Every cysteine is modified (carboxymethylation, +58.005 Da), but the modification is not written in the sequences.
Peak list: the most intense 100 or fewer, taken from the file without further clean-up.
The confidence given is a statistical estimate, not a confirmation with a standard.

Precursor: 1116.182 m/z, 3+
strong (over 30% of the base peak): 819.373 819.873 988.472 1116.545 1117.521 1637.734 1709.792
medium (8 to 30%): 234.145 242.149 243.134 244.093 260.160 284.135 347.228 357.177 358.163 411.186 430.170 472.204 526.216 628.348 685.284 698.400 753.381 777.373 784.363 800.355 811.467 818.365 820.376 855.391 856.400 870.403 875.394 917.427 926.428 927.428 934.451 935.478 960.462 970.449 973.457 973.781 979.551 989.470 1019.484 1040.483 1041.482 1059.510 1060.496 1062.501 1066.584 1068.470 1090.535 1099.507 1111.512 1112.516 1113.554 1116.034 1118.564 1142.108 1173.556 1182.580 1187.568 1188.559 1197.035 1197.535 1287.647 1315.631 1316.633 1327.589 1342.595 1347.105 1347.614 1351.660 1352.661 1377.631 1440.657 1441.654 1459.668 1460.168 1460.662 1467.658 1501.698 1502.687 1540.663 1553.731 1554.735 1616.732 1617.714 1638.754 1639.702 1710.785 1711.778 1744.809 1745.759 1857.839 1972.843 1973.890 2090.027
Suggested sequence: YKEENIELAFDDLEPPTDDSVAAVDQASHQ (prob. 99%)
Elemental formula: C144H216N36O56 | Cleavages seen: 14 of 29 | Order taken from the database: Y1-I6, E7-L8, F10-D12, L13-E14, P16-T17, S20-V21, D25-S28, H29-Q30
Ion assignments:
242.149 → int. VAA
284.135 → y2
357.177 → int. ENI
358.163 → int. DLE
411.186 → int. PPTD
526.216 → int. PPTDD
685.284 → y6
777.373 → b6
784.363 → y7
819.373 → y16++
819.873 → y16++ 13C
820.376 → y16++ 13C2
855.391 → y8
856.400 → y8 13C
875.394 → y17-NH3++
926.428 → y9
927.428 → y9 13C
1019.484 → b8
1060.496 → b18++
1090.535 → b9
1112.516 → y11
1342.595 → y13
1467.658 → b12
1540.663 → y15
1637.734 → y16
1709.792 → b14
1710.785 → b14 13C
1711.778 → b14 13C2

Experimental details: The study covers Callithrix jacchus and Mus musculus. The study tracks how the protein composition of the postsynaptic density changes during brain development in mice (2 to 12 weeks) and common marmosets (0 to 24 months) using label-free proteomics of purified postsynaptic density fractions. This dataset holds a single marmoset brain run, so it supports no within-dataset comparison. Postsynaptic density purified by differential and sucrose gradient centrifugation; reduction, carboxymethylation, desalting, trypsin digestion; nano-LC C18 250 min gradient on Q Exactive HF-X, positive mode, top-10 data-dependent acquisition, label-free quantification. Conditions of this sample: health: normal; time: adult; extract: postsynaptic density fraction. Digestion of the proteins employed trypsin. Acquisition details: instrument Q Exactive HF-X, fragmentation HCD.